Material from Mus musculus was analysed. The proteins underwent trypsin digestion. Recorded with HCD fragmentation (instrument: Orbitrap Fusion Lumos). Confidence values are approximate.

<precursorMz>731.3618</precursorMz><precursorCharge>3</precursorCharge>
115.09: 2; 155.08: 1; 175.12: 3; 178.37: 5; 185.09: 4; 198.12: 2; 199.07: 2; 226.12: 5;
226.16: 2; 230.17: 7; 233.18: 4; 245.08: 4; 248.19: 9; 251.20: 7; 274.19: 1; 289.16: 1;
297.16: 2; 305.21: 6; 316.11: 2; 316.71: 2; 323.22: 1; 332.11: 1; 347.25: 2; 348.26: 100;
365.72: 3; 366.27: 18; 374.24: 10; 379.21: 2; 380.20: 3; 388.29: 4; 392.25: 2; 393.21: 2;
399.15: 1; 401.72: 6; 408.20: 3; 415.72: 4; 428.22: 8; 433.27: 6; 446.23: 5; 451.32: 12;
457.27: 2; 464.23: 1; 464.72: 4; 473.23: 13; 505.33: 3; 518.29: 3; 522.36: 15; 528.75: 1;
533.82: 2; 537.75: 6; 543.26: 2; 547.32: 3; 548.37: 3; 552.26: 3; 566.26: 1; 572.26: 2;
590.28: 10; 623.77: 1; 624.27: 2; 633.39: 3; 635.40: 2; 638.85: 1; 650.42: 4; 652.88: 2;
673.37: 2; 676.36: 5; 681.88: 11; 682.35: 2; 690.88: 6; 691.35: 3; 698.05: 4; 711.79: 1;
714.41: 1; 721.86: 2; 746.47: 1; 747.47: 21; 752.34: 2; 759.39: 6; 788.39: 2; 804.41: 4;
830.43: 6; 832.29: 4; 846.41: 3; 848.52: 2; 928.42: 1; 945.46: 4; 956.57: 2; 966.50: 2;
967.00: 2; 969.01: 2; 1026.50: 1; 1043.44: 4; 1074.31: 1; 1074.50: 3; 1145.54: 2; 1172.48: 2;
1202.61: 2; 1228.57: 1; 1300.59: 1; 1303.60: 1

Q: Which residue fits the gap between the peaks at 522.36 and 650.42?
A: The step is 128.06; glutamine (Q) has residue mass 128.06 and matches it.

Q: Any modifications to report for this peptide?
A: Yes, the peptide has a TMTpro tag on the N-terminus, phosphorylation on T4 and a TMTpro tag on K14.

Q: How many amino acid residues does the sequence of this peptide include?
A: It contains 14 residues.

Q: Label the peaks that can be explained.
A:
y4 747.47
y2 522.36
y1 451.32
y4 2+ 374.24
b4-H3PO4 759.39
b1 433.27
intact tag 305.21
b5-H3PO4 830.43
b3 676.36
y3 650.42
b6-H3PO4 945.46
b6 1043.44
b2 547.32
b7-H3PO4 1074.50
y3-NH3 633.39
y4-NH3 2+ 365.72
y2-NH3 505.33
b8-H3PO4 1145.54
internal PQA 297.16
b7 1172.48
internal ADE 316.11
y1 2+ 226.16
y5 848.52
b5 928.42

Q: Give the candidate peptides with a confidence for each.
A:
- [TMTpro]-QNET[Phospho]ADEATTPQAK[TMTpro] (prob. 99%)

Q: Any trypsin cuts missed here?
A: There are none.

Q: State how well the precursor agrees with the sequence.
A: Computed m/z 731.3624, giving -0.9 ppm error.

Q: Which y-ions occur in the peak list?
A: y1, y2, y3, y4 and y5.